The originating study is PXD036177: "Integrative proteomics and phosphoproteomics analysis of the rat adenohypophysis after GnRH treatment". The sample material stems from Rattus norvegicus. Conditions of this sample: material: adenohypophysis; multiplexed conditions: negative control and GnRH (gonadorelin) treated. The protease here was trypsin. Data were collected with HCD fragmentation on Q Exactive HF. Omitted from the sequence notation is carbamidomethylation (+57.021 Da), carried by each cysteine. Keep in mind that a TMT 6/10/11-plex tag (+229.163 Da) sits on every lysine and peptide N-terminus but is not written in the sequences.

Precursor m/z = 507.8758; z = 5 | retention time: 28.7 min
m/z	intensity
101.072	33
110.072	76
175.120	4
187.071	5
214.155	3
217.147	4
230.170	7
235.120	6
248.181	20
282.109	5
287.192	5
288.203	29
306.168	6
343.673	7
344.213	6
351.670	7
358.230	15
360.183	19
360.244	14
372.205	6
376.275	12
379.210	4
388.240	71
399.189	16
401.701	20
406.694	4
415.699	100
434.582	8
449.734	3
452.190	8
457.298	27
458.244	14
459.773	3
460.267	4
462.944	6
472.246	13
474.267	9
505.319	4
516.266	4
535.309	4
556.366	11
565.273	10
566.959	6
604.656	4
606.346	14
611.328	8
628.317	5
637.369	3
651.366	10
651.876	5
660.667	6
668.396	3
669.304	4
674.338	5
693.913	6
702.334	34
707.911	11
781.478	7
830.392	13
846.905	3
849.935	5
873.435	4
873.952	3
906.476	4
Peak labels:
y1 +R 175.120
y2 +L 288.203
y4 +AD 474.267
y5 +H 611.328
y5++ 306.168
y14++ 873.435
y15+++ +H 628.317
y16+++ +P 660.667
b1 +Q 358.230
b2 +V 457.298
b3 +V 556.366
b6++ +PHE 460.267
b12++ 849.935
b12+++ 566.959
b13++ +L 906.476
b13+++ 604.656
imm(Q) 101.072
imm(H) 110.072
whole tag 230.170
Assignment: QVVPHEHRPEMELLHADLR
Probability: 99%
Modifications: only the fixed ones
Calculated mass: 2534.3379 Da
Matched intensity: 33%
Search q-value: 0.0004
Protein match: Laminin subunit alpha-5 (Lama5, F1MAN8)
Residues: 1665-1683
Species: Rattus norvegicus
Precursor neutral mass: 2534.343 Da
Order not shown by the fragments: H7-E12, A16-D17